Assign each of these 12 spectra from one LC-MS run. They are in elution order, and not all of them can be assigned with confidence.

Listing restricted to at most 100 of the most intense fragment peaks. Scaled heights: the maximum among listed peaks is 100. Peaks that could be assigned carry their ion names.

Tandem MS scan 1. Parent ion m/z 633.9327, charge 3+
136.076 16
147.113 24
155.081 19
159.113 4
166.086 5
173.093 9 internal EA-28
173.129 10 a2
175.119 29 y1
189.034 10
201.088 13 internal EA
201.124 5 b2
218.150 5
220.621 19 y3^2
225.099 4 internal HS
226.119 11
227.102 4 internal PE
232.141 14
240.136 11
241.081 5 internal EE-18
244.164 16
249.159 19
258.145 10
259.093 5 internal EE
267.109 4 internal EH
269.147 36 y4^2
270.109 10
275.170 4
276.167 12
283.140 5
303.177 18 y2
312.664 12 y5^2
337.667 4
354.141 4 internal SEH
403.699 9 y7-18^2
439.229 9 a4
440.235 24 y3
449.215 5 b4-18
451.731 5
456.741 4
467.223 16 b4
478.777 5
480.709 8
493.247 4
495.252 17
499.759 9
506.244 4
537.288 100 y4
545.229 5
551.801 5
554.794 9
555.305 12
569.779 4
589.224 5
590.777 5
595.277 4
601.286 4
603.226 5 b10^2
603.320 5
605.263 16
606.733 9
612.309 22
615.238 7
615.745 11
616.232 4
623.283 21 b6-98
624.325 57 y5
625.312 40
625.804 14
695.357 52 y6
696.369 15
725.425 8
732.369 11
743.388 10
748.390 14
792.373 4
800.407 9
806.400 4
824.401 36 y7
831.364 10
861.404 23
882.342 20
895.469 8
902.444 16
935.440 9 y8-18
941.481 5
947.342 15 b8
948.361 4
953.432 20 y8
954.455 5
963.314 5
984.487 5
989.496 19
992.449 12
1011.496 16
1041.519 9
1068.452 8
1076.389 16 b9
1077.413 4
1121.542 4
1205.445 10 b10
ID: LSEHSS[Phospho]PEEEASPHQR
Probability correct: 60%
Could also be: LSEHS[Phospho]SPEEEASPHQR (35%)
The peaks do not settle the modification site.
Protein: Protein phosphatase 1 regulatory subunit 1B (PPP1R1B, A0A5F8AVN2) | Location: 104-119 | Species: Macaca mulatta | Measured neutral mass: 1898.776 Da

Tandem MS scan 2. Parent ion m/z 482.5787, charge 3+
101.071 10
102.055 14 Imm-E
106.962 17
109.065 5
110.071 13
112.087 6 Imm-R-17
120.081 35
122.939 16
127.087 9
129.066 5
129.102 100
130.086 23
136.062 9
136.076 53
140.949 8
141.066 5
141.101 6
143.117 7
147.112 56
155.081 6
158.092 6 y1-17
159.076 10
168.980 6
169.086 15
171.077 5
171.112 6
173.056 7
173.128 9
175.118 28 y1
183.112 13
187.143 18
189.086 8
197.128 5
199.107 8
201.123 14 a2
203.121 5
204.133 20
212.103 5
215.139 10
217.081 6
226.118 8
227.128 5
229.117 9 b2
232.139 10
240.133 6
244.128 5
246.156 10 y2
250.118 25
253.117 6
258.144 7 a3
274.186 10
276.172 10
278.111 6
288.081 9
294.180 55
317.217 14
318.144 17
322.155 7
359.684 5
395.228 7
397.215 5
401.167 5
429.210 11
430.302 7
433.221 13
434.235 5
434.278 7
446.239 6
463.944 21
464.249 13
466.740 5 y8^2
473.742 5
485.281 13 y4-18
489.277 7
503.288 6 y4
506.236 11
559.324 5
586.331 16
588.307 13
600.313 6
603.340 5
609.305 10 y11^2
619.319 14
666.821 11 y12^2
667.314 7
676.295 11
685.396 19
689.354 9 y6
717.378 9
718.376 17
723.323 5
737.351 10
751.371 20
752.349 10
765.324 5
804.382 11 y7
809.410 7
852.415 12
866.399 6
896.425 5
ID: LDGLDKDGEKEAR
Probability correct: 90%
Protein: Alpha-2-macroglobulin receptor-associated protein (LRPAP1, A0A5F7ZYE4) | Location: 156-168 | Species: Macaca mulatta | Measured neutral mass: 1444.714 Da | Order taken from the database: G3-D5, G8-E9, K10-E11

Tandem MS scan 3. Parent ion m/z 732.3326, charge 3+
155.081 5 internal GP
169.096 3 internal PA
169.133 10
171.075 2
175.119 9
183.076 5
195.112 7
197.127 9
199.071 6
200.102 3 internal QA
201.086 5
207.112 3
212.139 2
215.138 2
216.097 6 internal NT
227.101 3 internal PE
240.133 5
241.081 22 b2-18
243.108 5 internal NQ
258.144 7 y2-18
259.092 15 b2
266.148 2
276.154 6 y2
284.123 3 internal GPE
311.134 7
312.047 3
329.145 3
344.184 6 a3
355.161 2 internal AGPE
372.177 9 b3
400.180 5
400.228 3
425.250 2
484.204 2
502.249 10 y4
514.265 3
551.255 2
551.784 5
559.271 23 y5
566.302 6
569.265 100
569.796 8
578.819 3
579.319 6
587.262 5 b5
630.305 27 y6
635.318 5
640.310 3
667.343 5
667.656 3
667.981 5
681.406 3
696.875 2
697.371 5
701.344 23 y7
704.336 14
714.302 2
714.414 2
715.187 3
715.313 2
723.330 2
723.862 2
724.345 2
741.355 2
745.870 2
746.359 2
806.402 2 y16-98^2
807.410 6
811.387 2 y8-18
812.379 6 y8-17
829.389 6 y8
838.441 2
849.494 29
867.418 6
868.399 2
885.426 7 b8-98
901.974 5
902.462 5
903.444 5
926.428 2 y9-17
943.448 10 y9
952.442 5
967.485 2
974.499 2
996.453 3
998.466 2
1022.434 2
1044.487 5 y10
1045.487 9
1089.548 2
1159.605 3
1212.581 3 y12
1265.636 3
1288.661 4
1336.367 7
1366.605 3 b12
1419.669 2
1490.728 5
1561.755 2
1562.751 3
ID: [Acetyl]-SELNTKTS[Phospho]PATNQAAGPEEK
Probability correct: 85%
Could also be: [Acetyl]-SELNTKT[Phospho]SPATNQAAGPEEK (10%)
The peaks do not settle the modification site.
Protein: Purkinje cell protein 4-like protein 1 (PCP4L1, H9FYP4) | Location: 2-21 | Species: Macaca mulatta | Measured neutral mass: 2193.976 Da | Order taken from the database: S1-E2, N4-T5, K6-S8, P9-A10, P17-E18, E19-K20

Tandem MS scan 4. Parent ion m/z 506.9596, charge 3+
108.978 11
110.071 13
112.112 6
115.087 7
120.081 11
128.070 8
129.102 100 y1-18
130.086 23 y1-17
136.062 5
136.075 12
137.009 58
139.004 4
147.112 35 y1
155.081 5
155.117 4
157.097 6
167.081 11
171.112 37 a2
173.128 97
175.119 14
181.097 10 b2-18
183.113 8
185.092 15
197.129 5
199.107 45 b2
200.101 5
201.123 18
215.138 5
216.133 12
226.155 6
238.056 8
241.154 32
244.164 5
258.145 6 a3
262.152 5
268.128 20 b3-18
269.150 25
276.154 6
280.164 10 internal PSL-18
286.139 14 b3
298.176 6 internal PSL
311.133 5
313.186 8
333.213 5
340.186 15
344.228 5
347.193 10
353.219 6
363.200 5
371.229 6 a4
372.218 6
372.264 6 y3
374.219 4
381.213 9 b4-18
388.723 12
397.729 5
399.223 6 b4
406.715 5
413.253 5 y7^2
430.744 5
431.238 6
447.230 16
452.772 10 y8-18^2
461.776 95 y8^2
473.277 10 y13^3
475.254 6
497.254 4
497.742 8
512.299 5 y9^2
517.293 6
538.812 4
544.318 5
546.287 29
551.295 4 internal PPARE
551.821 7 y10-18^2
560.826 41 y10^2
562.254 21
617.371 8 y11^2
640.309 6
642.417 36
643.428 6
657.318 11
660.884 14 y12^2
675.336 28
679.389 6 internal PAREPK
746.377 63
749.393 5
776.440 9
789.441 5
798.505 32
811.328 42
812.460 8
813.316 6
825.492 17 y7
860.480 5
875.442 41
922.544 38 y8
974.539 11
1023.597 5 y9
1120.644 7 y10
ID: TPSLPTPPAREPKK
Probability correct: 99%
Protein: Microtubule-associated protein tau (MAPT, P57786) | Location: 230-243 | Species: Macaca mulatta | Measured neutral mass: 1517.857 Da | Order taken from the database: P8-E11, P12-K13

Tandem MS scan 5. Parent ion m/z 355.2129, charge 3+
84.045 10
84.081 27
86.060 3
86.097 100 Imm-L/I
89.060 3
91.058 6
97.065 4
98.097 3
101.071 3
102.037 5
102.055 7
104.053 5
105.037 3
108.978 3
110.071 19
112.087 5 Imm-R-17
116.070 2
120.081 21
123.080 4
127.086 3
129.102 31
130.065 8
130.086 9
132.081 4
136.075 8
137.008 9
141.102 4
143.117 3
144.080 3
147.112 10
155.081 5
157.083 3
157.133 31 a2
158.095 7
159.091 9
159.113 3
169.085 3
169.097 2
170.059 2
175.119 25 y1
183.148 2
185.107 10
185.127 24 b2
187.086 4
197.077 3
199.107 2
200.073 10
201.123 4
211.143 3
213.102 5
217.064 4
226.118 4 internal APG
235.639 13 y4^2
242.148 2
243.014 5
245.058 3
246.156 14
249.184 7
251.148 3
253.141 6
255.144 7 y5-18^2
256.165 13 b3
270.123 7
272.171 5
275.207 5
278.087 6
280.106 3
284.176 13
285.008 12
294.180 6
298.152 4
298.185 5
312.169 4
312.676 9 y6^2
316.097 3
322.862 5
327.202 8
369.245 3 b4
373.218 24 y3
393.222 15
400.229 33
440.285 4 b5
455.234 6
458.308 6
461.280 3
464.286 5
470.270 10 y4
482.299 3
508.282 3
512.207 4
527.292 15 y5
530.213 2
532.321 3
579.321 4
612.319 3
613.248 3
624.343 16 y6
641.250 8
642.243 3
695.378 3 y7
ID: ALALAPGPPTR
Probability correct: 98%
Measured neutral mass: 1062.617 Da | Order taken from the database: A1-L2, P9-T10

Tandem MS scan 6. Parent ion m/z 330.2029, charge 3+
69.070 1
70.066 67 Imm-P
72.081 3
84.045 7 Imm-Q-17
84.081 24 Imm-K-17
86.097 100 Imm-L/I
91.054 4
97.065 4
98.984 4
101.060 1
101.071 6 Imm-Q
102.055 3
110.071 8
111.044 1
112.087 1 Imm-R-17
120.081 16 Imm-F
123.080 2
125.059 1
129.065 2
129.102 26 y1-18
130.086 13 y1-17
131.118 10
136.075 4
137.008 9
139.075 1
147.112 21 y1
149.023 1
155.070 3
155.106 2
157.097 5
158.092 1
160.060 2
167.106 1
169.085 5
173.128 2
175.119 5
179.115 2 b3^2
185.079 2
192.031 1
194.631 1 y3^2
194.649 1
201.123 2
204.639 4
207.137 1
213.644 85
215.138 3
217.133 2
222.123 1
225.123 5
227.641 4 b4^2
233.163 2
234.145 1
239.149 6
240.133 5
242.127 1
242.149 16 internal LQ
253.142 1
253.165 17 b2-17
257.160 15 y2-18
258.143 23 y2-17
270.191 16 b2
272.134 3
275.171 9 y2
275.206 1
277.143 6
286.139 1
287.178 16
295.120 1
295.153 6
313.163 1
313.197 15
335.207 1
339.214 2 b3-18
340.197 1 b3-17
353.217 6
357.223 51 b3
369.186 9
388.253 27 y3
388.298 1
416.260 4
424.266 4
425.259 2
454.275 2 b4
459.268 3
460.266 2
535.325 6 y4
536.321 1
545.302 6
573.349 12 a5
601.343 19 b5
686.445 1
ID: LRSPFLQK
Probability correct: 99%
Measured neutral mass: 987.587 Da | Order taken from the database: L1-R2

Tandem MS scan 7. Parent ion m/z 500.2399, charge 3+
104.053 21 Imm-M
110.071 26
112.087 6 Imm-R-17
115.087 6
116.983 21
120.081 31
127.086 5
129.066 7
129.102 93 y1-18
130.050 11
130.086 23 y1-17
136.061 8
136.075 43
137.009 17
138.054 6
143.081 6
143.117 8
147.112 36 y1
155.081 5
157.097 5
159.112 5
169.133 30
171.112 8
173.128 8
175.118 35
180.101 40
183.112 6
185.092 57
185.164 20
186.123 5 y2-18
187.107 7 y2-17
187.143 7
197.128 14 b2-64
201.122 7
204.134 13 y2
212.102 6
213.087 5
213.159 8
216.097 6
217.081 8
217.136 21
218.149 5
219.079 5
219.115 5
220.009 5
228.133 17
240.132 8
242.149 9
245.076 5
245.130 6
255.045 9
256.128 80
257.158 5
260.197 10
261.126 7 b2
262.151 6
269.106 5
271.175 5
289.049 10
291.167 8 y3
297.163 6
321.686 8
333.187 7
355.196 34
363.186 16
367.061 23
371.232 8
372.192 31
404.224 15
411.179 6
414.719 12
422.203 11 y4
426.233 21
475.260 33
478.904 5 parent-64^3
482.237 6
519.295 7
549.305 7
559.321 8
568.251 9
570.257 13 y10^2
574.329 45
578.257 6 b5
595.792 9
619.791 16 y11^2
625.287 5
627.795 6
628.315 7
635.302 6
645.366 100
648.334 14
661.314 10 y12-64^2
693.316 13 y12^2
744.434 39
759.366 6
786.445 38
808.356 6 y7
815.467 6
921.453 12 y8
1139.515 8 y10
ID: LM[Oxidation]VSMLDRDMSGK
Probability correct: 90%
Protein: Sorcin (SRI, F7GSM8) | Location: 77-89 | Species: Macaca mulatta | Measured neutral mass: 1497.698 Da | Order taken from the database: S4-M5, D7-D9

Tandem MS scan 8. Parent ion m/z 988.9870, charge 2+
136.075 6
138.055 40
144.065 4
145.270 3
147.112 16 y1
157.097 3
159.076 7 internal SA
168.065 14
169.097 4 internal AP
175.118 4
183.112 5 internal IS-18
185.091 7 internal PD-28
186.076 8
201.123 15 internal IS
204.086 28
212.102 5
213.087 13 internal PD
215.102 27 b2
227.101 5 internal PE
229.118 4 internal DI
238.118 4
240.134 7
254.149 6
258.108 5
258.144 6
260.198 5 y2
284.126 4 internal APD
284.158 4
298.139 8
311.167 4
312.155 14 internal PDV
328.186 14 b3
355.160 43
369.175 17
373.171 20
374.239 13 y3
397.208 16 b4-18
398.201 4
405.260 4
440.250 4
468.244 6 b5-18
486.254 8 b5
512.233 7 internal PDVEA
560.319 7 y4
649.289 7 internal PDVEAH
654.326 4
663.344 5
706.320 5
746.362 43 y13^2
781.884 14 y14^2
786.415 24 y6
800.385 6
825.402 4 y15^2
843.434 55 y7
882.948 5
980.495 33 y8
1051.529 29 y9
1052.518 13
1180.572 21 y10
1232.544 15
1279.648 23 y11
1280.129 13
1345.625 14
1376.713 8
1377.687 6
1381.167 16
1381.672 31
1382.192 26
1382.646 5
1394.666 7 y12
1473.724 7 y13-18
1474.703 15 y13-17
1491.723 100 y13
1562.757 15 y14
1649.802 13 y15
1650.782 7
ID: VDISAPDVEAHGPEWNLK
Probability correct: 99%
Measured neutral mass: 1975.959 Da | Order taken from the database: V1-D2, P13-E14

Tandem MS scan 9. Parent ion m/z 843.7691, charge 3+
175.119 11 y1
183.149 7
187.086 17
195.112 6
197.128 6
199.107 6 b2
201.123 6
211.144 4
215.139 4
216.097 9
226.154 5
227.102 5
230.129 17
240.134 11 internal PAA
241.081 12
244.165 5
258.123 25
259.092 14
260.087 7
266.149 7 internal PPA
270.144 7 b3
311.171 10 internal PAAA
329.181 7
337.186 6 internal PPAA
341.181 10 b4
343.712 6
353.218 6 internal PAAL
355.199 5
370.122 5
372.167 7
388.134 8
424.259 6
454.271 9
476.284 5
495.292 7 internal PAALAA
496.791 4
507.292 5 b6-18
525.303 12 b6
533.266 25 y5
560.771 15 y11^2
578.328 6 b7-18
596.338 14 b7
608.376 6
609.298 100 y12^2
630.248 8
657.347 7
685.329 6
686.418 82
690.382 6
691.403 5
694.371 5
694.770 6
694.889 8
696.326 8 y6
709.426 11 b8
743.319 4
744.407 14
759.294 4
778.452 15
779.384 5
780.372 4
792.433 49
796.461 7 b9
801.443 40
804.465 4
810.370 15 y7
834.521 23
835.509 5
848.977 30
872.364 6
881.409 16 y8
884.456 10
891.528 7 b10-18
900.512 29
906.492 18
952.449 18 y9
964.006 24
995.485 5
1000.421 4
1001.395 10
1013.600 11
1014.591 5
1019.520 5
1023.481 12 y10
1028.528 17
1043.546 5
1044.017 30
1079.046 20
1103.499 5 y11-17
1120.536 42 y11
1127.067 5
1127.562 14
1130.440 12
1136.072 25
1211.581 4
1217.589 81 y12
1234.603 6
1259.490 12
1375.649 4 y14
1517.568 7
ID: TPAALAALSLTGSGTPPAAANYPSSSR
Probability correct: 99%
Measured neutral mass: 2528.285 Da | Order taken from the database: T1-P2, L5-A6, L10-S13, G14-T15, P23-S26

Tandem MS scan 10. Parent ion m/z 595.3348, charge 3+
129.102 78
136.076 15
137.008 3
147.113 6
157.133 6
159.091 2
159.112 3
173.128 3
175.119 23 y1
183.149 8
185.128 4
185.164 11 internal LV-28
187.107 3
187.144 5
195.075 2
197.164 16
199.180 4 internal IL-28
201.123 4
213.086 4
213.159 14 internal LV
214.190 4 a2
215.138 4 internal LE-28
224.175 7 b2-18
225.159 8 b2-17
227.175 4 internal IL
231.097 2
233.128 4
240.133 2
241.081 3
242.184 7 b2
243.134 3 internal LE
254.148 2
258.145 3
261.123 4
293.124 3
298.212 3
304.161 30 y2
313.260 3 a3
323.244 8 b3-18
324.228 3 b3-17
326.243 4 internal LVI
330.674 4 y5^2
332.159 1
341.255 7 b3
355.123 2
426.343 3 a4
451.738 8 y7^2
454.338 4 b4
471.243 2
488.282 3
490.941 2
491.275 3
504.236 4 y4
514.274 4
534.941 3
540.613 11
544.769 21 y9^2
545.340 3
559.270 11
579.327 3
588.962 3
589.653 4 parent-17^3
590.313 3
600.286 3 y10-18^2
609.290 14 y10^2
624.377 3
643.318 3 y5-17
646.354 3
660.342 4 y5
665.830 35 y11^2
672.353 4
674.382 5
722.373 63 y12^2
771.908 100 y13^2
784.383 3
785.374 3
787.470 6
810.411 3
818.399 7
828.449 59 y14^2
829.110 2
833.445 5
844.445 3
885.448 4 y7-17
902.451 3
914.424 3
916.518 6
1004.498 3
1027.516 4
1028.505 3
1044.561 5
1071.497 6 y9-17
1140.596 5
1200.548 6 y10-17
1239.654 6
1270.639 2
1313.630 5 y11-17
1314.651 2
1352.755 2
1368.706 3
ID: KLVILEGELERAEER
Probability correct: 99%
Measured neutral mass: 1782.983 Da | Order taken from the database: G7-E8, L9-E10, A12-E13
Apparently also in the isolation window: EENSGLLQELEELRK, 3+, precursor 596.31. Ions: y1 = 147.113 | y4 = 545.340 | y5 = 674.382 | y6 = 787.470 | y8 = 1044.561

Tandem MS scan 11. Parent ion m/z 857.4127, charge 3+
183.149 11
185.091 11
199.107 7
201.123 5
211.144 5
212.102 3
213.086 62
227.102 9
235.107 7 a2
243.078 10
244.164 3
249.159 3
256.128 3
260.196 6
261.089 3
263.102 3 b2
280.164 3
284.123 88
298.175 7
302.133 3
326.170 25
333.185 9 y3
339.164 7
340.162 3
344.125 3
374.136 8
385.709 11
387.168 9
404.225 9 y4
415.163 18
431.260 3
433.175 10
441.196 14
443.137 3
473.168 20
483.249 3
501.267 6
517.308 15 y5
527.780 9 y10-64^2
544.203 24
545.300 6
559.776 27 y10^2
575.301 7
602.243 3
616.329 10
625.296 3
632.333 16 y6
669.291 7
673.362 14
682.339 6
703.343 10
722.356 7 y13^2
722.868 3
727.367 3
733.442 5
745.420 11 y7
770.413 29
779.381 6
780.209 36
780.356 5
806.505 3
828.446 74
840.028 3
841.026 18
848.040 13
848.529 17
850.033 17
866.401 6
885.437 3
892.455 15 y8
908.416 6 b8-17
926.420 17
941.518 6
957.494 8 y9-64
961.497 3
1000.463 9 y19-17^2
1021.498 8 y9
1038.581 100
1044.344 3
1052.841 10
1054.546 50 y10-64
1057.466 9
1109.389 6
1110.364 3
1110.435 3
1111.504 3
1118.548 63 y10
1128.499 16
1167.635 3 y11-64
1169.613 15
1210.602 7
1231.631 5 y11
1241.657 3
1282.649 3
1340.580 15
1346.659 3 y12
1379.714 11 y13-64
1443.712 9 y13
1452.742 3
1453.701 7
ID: DFYKNGTVMAPDLPEM[Oxidation]LDLAGTR
Probability correct: 99%
Measured neutral mass: 2569.216 Da | Order taken from the database: D1-F2, Y3-A10, G21-R23

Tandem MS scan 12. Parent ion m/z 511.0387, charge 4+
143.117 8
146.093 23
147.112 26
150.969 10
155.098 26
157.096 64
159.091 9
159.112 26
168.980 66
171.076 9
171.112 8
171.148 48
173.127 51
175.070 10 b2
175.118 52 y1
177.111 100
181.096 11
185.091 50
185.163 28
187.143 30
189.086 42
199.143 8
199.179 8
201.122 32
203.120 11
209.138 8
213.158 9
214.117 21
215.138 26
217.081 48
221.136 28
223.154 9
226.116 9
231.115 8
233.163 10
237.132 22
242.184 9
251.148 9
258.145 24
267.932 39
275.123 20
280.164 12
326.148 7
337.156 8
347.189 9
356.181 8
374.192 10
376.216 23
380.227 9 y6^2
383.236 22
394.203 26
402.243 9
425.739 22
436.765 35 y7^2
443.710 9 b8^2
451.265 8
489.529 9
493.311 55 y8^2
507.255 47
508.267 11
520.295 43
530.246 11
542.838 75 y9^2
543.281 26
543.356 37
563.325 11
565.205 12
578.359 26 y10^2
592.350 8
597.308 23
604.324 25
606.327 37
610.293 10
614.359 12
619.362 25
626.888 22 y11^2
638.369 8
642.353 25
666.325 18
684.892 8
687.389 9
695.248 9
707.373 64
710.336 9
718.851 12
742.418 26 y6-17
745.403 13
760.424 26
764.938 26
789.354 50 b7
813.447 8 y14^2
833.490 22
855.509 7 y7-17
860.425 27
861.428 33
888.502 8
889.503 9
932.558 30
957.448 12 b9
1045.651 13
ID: SSLKEEDPAVLISEVLRR
Probability correct: 99%
Measured neutral mass: 2040.126 Da | Order taken from the database: L3-K4, E5-D7, S13-R17
Apparently also in the isolation window: MNFGDFLTVMTQK, 3+, precursor 511.25. Ions: y1 = 147.112 | y3 = 376.216 | y4 = 507.255 | b5 = 565.205 | y5 = 606.327 | y6 = 707.373

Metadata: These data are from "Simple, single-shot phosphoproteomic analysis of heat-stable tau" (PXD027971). The study's record names Macaca mulatta and Rattus norvegicus. Sample details: material: dorsolateral prefrontal cortex; time: 25.3 years of age; age group: aged; extract: heat-stable fraction, total lysate (unenriched). The proteins had been digested by trypsin. Which instrument? Q Exactive.